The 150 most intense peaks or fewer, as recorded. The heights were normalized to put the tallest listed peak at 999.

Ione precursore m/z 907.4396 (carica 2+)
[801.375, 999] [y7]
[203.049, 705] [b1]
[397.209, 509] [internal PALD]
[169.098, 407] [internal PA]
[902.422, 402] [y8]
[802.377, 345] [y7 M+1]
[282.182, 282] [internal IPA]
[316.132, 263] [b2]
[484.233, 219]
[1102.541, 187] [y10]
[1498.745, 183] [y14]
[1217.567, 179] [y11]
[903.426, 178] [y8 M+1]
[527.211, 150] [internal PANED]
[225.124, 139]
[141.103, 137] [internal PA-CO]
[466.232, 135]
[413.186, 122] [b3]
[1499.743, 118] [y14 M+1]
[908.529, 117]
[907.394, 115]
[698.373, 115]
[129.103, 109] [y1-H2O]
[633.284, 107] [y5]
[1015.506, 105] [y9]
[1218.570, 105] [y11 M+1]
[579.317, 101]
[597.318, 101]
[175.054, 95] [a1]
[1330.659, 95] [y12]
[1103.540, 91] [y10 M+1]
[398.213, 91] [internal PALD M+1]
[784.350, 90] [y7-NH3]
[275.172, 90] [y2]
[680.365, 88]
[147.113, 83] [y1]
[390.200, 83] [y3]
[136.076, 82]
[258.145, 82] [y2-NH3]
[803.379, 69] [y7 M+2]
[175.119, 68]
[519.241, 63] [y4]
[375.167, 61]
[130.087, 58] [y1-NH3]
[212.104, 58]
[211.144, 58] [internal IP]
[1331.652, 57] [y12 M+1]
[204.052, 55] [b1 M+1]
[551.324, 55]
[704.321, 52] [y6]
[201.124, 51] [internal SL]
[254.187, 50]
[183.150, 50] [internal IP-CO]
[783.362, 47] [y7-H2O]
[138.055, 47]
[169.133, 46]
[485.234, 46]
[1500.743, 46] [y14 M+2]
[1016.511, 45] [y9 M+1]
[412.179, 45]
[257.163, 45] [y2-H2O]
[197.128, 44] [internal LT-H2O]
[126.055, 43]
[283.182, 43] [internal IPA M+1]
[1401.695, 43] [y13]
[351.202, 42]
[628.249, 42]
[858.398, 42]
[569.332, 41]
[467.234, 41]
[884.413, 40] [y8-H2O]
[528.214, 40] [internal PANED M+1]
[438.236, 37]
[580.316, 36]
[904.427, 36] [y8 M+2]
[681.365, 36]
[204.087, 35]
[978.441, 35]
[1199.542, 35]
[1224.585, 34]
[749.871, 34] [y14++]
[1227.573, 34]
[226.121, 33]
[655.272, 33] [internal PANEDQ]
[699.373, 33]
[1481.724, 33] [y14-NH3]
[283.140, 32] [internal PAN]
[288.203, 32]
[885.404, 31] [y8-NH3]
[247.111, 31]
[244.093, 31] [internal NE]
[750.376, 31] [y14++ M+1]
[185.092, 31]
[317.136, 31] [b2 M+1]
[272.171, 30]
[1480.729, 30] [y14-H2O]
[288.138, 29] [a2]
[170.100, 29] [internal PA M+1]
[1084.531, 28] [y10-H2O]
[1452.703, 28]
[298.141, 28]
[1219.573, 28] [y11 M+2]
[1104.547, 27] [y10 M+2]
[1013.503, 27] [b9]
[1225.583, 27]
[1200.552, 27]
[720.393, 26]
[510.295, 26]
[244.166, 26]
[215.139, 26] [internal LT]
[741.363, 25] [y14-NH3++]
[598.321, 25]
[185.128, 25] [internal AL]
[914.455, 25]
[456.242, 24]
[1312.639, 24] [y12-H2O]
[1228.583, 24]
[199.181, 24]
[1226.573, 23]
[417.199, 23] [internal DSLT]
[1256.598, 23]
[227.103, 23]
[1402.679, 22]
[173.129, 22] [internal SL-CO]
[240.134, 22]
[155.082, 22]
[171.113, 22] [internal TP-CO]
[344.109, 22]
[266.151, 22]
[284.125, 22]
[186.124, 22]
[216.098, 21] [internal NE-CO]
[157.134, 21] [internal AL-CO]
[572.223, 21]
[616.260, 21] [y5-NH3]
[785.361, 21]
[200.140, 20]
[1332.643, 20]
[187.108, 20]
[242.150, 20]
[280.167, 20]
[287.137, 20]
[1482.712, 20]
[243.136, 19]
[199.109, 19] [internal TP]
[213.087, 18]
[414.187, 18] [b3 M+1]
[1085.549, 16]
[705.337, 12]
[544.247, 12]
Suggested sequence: [+42.0106]-C[+57.0215]IPALDSLTPANEDQK - 0.99
Molecular formula: C76H124N20O29S; Precursor error: +4.6 ppm; Explained intensity: 72%

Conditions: The material is from Homo sapiens. The sample: material: cell line; strain: CAOV3. The sample was digested using trypsin. Note that fragmentation was by HCD.